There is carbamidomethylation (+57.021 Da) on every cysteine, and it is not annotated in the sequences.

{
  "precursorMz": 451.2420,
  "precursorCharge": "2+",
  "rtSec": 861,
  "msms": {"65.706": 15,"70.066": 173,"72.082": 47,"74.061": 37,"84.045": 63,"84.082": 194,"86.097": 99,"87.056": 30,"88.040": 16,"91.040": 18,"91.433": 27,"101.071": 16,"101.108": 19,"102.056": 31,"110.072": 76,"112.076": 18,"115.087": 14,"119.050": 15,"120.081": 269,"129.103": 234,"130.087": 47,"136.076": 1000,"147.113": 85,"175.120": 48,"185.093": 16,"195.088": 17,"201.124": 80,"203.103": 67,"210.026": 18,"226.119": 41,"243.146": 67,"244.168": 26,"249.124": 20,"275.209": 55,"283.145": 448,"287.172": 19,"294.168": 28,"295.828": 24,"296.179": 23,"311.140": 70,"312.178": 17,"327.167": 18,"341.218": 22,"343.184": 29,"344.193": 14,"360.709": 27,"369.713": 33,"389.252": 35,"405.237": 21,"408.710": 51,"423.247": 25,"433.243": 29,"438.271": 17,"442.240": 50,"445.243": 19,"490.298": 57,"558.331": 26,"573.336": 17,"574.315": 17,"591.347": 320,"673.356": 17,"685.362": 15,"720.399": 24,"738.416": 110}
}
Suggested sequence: YFTTNKK (confidence 0.99)
PTMs: none; Chemical formula: C42H64N10O12; Calculated monoisotopic mass: 900.4705 Da; Precursor mass error: -1.2 ppm; Explained intensity: 74%; Bond coverage: 6 of 6; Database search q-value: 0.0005; Taxon: Mus musculus; Precursor neutral mass: 900.469 Da; Stretches of unproven order: none
Peak identities:
147.113  y1 +K
275.209  y2 +K
389.252  y3 +N
490.298  y4 +T
591.347  y5 +T
296.179  y5(2+)
738.416  y6 +F
369.713  y6(2+)
311.140  b2 +YF
129.103  y1-18
130.087  y1-17
573.336  y5-18
574.315  y5-17
287.172  y5-18(2+)
720.399  y6-18
360.709  y6-18(2+)
283.145  a2
442.240  parent-18(2+)
185.093  TT-18 internal
203.103  TT internal
243.146  NK internal
249.124  FT internal
344.193  TNK internal
445.243  TTNK internal
74.061  Imm-T
84.082  Imm-K-17
87.056  Imm-N
101.108  Imm-K
120.081  Imm-F
136.076  Imm-Y

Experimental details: The biological material was derived from Mus musculus. Conditions of this sample: strain: B16F10; material: cells; genotype: stable expression of TurboID-MFN2; extract: streptavidin pull-down of biotinylated proteins. The digest was prepared with trypsin. Tandem mass spectra were obtained on Q Exactive by means of HCD fragmentation.